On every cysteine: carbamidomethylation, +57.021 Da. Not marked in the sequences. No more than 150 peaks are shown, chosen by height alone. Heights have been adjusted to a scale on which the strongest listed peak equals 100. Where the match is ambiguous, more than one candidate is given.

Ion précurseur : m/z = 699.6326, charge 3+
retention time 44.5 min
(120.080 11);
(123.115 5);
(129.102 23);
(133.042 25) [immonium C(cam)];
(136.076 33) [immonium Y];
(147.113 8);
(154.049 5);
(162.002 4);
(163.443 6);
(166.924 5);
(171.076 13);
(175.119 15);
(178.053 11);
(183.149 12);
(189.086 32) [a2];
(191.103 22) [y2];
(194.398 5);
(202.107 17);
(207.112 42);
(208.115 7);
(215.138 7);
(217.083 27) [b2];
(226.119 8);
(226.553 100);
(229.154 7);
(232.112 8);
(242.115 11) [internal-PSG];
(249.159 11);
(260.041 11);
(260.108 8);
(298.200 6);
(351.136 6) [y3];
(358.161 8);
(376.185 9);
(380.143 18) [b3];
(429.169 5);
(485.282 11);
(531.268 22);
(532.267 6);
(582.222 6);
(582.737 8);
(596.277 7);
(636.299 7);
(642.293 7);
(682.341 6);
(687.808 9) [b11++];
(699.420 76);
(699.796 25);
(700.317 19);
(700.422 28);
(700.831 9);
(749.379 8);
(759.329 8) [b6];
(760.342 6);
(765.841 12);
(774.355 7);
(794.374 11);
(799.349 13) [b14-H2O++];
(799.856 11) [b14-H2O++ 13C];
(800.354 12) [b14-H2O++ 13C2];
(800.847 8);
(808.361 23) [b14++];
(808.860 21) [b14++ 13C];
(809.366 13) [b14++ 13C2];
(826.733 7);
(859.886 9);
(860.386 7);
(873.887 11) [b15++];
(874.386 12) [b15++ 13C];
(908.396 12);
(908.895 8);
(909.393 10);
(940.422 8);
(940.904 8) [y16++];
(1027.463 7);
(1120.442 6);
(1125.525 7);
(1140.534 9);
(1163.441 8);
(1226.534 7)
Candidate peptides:
#1 SEYIEHIEGRCPSGMCTA (0.90)
Molecular formula: C85H133N25O31S3
Theoretical neutral mass: 2095.8761 Da
Backbone bonds with an ion: 7 of 17
Protein: NADH:ubiquinone oxidoreductase, NADH-binding (51 kD) subunit (Ferpe_0861, H9UBT2)
Residues: 557-574
Species: Fervidobacterium pennivorans
Observed mass: 2095.876 Da
Termini: one end was not made by the enzyme

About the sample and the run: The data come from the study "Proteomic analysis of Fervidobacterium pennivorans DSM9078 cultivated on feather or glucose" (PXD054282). The sample was prepared from Fervidobacterium pennivorans DSM 9078. Protease: trypsin. The instrument in this experiment was Orbitrap Exploris 480.